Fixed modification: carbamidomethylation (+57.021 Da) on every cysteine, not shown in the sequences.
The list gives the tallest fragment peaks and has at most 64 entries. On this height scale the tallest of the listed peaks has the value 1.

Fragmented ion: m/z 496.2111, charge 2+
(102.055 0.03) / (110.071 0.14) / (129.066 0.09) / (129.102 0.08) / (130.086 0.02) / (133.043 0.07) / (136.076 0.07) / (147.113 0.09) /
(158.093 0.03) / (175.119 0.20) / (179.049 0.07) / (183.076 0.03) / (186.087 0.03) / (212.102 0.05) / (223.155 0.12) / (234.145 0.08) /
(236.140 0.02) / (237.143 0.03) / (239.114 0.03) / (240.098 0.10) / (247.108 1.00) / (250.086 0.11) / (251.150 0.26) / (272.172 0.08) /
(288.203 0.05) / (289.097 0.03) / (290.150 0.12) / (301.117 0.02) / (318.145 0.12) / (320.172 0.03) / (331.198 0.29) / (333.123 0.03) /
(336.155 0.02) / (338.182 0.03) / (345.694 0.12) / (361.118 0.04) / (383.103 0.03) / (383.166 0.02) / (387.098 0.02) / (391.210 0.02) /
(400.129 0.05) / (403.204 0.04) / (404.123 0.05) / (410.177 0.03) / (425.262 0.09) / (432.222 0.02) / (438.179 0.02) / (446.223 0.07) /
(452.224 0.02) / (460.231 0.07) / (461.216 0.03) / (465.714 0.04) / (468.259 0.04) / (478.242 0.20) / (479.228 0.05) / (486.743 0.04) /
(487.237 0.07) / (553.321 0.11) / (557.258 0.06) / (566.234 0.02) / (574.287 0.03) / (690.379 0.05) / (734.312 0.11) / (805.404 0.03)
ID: EQCQDPSK (0.99)
Modified residues: only the fixed ones | Chemical formula: C38H62N12O17S | Calculated monoisotopic mass: 990.4077 Da | Precursor mass error: -0.0 ppm | Cleavages seen: 6 of 7 | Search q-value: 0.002 | Observed mass: 990.408 Da
Peaks accounted for: 147.113 [y1], 234.145 [y2], 331.198 [y3], 446.223 [y4], 574.287 [y5], 734.312 [y6], 129.102 [y1-18], 130.086 [y1-17], 557.258 [y5-17], 240.098 [b2-18], 400.129 [b3-18], 102.055 [a1], 133.043 [immonium C(cam)]

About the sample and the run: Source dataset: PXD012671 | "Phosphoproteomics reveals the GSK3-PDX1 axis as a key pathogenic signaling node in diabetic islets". Species listed for the study: Homo sapiens and Mus musculus. The sample: material: pancreatic islets. Cleaved with trypsin. Run on Q Exactive, fragmented with HCD.